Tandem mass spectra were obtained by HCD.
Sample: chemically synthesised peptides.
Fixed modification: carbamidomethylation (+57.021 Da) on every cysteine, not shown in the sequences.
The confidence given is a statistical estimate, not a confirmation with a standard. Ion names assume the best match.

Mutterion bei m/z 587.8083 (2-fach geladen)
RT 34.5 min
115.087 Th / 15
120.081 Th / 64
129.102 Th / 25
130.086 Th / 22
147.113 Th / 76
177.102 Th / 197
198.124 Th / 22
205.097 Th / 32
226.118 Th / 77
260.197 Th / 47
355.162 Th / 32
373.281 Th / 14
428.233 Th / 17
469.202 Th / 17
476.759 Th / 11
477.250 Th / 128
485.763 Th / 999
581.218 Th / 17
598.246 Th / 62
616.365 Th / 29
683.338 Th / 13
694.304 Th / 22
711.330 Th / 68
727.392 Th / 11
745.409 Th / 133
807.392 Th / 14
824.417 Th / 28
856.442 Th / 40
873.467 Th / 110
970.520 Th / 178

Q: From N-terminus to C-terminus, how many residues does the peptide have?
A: A total of 10 residues.

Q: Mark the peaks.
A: 147.113 y_1 +K; 260.197 y_2 +I; 373.281 y_3 +I; 616.365 y_5 +NE; 745.409 y_6 +E; 873.467 y_7 +Q; 970.520 y_8 +P; 485.763 y_8 2+; 205.097 b_2 +GF; 129.102 y_1-H2O; 130.086 y_1-NH3; 727.392 y_6-H2O; 856.442 y_7-NH3; 428.233 y_7-H2O 2+; 476.759 y_8-H2O 2+; 477.250 y_8-NH3 2+; 177.102 a_2; 198.124 int. PQ-CO; 226.118 int. PQ; 355.162 int. PQE; 469.202 int. PQEN; 598.246 int. PQENE; 711.330 int. PQENEI; 120.081 immonium F

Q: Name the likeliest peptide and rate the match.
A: GFPQENEIIK
Probability: 99%

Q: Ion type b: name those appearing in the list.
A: b2.

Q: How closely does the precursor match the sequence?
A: A theoretical m/z of 587.8088 puts the error at -0.8 ppm.